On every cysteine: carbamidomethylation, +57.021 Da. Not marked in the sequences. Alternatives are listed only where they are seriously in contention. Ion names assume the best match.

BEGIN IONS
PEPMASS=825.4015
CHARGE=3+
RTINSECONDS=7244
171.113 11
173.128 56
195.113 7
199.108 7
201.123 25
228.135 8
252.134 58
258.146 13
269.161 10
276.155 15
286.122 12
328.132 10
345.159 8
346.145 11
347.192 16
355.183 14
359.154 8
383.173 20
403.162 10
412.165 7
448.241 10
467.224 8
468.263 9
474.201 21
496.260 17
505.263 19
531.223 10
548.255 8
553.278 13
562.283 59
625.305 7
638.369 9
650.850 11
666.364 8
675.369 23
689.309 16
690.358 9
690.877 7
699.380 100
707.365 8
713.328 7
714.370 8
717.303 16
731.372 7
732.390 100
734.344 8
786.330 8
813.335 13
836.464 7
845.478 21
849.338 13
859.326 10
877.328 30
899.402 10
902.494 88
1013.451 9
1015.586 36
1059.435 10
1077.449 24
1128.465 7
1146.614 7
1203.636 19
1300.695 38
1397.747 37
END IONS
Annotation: int LG at 171.113, a2 at 173.128, int PP at 195.113, int PT at 199.108, b2 at 201.123, int GIG at 228.135, int PPG at 252.134, y2-H2O at 258.146, y2 at 276.155, int PGM at 286.122, int PTM[Oxidation]-H2O at 328.132, int PTM[Oxidation] at 346.145, y3 at 347.192, int GTAE at 359.154, int PPGM at 383.173, int PTM[Oxidation]G at 403.162, int CPPG at 412.165, y4 at 448.241, int PTM[Oxidation]GA at 474.201, int PPGML at 496.260, y5 at 505.263, int PTM[Oxidation]GAG at 531.223, int PPGMLG at 553.278, y6 at 562.283, y14++ at 650.850, y7 at 675.369, y15++ at 699.380, b8-H2O at 713.328, y8 at 732.390, y9 at 845.478, b9-H2O at 899.402, y10 at 902.494, b10-CH4SO at 1013.451, y11 at 1015.586, b10-H2O at 1059.435, b10 at 1077.449, y12 at 1146.614, y13 at 1203.636, y14 at 1300.695, y15 at 1397.747
Leading candidate: TVPTM[Oxidation]GAGWCPPGMLGIGIGGTAEK - secure, 99%
Modified residues: oxidation on M5 | Calculated mass: 2473.1804 Da | Error: +0.9 ppm | Share of listed intensity explained: 80% | Cleavages seen: 15 of 24 | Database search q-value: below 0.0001 | Source protein: Fumarate hydratase class I (fumA, Q1LL24) | Protein positions: 190-214 | Protein's organism: Cupriavidus metallidurans | Precursor neutral mass: 2473.183 Da

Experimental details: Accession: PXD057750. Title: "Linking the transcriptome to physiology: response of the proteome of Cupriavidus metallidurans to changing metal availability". Material from Cupriavidus metallidurans CH34 was analysed. Cleaved with trypsin. Instrument used: Orbitrap Exploris 480. Fragmentation used: HCD.